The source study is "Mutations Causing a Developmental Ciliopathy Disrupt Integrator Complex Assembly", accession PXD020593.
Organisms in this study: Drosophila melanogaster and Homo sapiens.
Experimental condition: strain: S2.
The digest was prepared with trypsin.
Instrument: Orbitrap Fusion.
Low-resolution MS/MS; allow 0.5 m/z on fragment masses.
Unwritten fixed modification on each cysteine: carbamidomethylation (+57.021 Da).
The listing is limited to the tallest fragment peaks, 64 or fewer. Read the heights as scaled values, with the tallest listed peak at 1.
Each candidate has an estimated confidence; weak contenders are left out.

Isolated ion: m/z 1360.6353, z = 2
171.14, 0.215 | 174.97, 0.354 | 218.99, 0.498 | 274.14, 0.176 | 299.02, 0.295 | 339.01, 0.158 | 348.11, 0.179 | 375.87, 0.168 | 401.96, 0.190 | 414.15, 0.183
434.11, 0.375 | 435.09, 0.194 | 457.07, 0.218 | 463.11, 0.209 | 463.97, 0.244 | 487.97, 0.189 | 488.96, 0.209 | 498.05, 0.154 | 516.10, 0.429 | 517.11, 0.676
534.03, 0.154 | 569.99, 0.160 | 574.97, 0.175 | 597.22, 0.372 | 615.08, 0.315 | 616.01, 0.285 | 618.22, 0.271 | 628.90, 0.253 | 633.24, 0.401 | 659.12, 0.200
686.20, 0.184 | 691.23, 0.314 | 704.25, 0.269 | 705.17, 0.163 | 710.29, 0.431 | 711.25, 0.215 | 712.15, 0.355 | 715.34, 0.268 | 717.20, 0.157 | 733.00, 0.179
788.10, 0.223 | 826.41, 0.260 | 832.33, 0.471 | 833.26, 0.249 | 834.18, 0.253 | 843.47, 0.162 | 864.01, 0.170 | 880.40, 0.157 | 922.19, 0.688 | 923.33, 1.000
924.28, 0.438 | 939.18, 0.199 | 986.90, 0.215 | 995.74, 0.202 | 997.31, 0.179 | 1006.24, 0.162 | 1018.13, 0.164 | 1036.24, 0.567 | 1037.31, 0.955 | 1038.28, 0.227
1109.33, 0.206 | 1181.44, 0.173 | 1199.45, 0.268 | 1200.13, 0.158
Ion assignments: y1 +R 174.97, y2 +V 274.14, y3 +C 434.11, y4 +Y 597.22, y5 +L 710.29, y7 +PD 922.19, y8 +N 1036.24, y9 +Y 1199.45, b3 +DME 375.87, b4 +S 463.11, b5 +A 534.03, b6 +V 633.24, b8 +QA 832.33, b5-H2O 516.10, b6-H2O 615.08, a2 218.99, a3 348.11, y9-H2O or a11 1181.44, y5 isotope 711.25, b8 isotope 833.26
Call: DMESAVQAYITALQYNPDLYCVR
Certainty: 98%
Chemical formula: C119H182N30O39S2
Theoretical neutral mass: 2719.2622 Da
Protein match: UDP-N-acetylglucosamine--peptide N-acetylglucosaminyltransferase 110 kDa subunit (sxc, Q7KJA9)
Protein positions: 167-189
Species: Drosophila melanogaster
Observed mass: 2719.256 Da
Order not shown by the fragments: D1-E3, Q7-A8, Y9-Q14, P17-D18